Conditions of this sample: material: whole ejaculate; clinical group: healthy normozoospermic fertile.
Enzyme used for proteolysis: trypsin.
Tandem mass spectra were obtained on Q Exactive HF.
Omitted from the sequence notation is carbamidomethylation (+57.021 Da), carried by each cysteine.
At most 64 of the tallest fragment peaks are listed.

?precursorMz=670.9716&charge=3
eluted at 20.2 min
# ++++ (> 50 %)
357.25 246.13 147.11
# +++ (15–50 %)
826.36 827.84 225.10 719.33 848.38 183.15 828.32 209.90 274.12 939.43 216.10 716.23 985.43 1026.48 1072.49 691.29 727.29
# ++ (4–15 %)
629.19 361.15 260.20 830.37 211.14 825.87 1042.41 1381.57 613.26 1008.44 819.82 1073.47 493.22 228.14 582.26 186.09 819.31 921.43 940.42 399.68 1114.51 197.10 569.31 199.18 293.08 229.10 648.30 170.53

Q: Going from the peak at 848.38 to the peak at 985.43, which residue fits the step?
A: It works out to 137.05, which fits histidine (H) (residue mass 137.06).

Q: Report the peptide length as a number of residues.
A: 18 amino acid residues.

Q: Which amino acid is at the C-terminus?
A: It is lysine (K).

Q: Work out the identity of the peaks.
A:
147.11 → y1+ +K
260.20 → y2+ +L
357.25 → y3+ +P
719.33 → y6+ +SCD
848.38 → y7+ +E
985.43 → y8+ +H
493.22 → y8++
1072.49 → y9+ +S
825.87 → y15++
274.12 → b2+ +CL
361.15 → b3+ +S
727.29 → b7+
826.36 → b8+ +V
939.43 → b9+ +L
1026.48 → b10+ +S
582.26 → b11++ +H
827.84 → b15++
830.37 → y7-H2O+
921.43 → b9-H2O+
1008.44 → b10-H2O+
246.13 → a2+
183.15 → internal-PL-CO
197.10 → internal-SH-CO
211.14 → internal-PL
225.10 → internal-SH

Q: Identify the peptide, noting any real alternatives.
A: CLSHDGGVLSHESCDPLK
Match confidence: 0.99

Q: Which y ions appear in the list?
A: y1, y2, y3, y6, y7, y8, y9 and y15.

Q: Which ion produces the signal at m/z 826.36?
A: m/z 826.36: b8+, the first 8 residues (CLSHDGGV), charge 1+.